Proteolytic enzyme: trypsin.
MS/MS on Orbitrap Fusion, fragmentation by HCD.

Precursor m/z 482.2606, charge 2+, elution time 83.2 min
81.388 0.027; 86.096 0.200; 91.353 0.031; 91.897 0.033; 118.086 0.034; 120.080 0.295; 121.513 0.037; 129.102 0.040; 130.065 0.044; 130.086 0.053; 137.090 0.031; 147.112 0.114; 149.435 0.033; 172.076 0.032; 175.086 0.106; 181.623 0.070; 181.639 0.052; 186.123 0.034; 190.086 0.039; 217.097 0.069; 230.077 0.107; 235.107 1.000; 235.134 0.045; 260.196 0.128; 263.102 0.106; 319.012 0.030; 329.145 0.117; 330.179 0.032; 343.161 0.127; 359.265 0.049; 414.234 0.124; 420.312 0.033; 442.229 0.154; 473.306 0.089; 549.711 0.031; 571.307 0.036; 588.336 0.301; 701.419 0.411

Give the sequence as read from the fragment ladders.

Since the precursor at m/z 482.2606 has charge 2+, its neutral mass is 962.507 Da.

y series from the C-terminal end, starting value H2O + H+ (19.018):
y1 147.112: +128.094 = K
y2 260.196: +113.084 = L/I
y3 359.265: +99.069 = V
y4 473.306: +114.041 = N
y5 588.336: +115.030 = D
y6 701.419: +113.083 = L/I
From the last y ion to the whole peptide (MH+): 262.09 = a gap that fits D + F, or M + M (order open)

Combined: [gap 262.09]LDNVLK. These steps give only the mass of each gap. Each L may be isoleucine.

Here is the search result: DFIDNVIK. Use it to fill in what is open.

The gap of 262.09 is DF, calculated 262.095.
Total: 962.507 Da calculated, 962.507 Da from the precursor.

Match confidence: 99%
Peak assignments:
a2: 235.107
y6: 701.419
y5: 588.336
immonium F: 120.080
immonium L/I: 86.096
internal-IDNV: 442.229
y2: 260.196
internal-IDN: 343.161
internal-DNV: 329.145
y1: 147.112
internal-DN: 230.077
b2: 263.102
y4: 473.306
y1-NH3: 130.086
y3: 359.265
y1-H2O: 129.102
y5-NH3: 571.307